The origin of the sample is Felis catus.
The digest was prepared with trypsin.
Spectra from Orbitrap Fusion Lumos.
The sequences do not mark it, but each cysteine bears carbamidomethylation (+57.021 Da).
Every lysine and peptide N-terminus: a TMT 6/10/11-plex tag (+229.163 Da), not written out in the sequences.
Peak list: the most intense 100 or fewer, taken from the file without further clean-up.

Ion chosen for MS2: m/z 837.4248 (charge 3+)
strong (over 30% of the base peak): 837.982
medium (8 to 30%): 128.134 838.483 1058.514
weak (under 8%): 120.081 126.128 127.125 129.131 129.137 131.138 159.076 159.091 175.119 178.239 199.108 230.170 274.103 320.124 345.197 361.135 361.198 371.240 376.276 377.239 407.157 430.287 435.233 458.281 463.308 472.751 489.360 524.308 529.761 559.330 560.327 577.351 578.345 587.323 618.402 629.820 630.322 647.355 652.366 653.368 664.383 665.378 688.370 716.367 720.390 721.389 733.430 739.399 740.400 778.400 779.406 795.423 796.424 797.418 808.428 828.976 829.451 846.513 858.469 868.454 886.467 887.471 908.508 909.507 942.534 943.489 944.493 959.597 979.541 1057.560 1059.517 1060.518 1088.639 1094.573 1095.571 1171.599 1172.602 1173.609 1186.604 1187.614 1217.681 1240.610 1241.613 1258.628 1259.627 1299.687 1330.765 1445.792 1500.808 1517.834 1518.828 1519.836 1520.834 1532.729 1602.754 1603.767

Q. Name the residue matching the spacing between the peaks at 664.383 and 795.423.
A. The gap equals 131.040 and corresponds to methionine (M), which has a residue mass of 131.040.

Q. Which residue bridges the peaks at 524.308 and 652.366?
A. gap=128.058; residue=glutamine (Q); residue mass=128.059

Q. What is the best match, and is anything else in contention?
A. FFQSFGDLSSADAIMSNSK
Probability correct: 99%
Not ruled out: none found

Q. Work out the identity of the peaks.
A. F immonium at 120.081 | tag reporter at 126.128 | tag reporter at 127.125 | tag reporter at 128.134 | tag reporter at 129.131 | tag reporter at 129.137 | tag reporter at 131.138 | int. SA at 159.076 | tag ion at 230.170 | int. SAD at 274.103 | int. FGD at 320.124 | int. SSAD at 361.135 | y1 at 376.276 | b1 at 377.239 | int. SFGD at 407.157 | y2 at 463.308 | b2 at 524.308 | y3-NH3 at 560.327 | y3 at 577.351 | y4-NH3 at 647.355 | b3 at 652.366 | b3 iso1 at 653.368 | y4 at 664.383 | b4-H2O at 721.389 | b4 at 739.399 | b4 iso1 at 740.400 | y5-NH3 at 778.400 | y5-NH3 iso1 at 779.406 | y5 at 795.423 | y5 iso1 at 796.424 | a5 at 858.469 | b5-H2O at 868.454 | b5 at 886.467 | b5 iso1 at 887.471 | y6 at 908.508 | y6 iso1 at 909.507 | b6 at 943.489 | b6 iso1 at 944.493 | y7 at 979.541 | b7 at 1058.514 | b7 iso1 at 1059.517 | b7 iso2 at 1060.518 | y8 at 1094.573 | y8 iso1 at 1095.571 | b8 at 1171.599 | b8 iso1 at 1172.602 | b8 iso2 at 1173.609 | b9-H2O at 1240.610 | b9-NH3 at 1241.613 | b9 at 1258.628 | b9 iso1 at 1259.627 | b13 at 1602.754 | b13 iso1 at 1603.767

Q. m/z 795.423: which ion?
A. Identity of m/z 795.423: y5 - the last 5 residues (MSNSK), charge 1+.